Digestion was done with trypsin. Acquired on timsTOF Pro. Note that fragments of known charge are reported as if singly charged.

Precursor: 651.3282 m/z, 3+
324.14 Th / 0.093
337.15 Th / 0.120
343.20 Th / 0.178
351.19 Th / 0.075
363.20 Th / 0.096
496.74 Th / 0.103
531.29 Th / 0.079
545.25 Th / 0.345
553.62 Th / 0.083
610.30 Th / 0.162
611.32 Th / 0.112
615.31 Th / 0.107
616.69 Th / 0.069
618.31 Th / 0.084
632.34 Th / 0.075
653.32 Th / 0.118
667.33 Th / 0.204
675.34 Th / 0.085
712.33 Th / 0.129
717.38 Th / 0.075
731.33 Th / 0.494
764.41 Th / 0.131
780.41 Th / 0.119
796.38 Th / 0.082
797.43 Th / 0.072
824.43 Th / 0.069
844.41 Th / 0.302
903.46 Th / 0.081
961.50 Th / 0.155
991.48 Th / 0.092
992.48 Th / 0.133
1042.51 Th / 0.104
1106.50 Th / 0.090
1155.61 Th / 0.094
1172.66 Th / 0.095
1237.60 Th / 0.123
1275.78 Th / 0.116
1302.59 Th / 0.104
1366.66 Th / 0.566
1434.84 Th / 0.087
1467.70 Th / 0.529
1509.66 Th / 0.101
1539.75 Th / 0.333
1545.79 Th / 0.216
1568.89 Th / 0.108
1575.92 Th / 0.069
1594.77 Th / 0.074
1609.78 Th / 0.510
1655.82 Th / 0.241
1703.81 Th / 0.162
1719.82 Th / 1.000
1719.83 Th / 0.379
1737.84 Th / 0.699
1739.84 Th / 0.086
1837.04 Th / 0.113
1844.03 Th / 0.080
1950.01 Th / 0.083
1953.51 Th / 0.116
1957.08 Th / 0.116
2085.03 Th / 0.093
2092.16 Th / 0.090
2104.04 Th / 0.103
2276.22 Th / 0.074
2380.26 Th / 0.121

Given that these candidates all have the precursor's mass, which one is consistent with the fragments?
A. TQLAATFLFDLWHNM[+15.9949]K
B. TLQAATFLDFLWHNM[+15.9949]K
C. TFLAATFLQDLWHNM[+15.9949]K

Best fit: B

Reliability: 99%
Interpreted peaks: 324.14 internal-WH | 343.20 b3 | 545.25 y4 | 610.30 y9++ | 667.33 y5-CH4SO | 731.33 y5 | 780.41 y6-CH4SO | 796.38 y13-H2O++ | 844.41 y6 | 961.50 b9 | 991.48 y7 | 1042.51 y8-CH4SO | 1106.50 y8 | 1366.66 y10 | 1467.70 y11 | 1609.78 y13 | 1719.83 y14-H2O | 1737.84 y14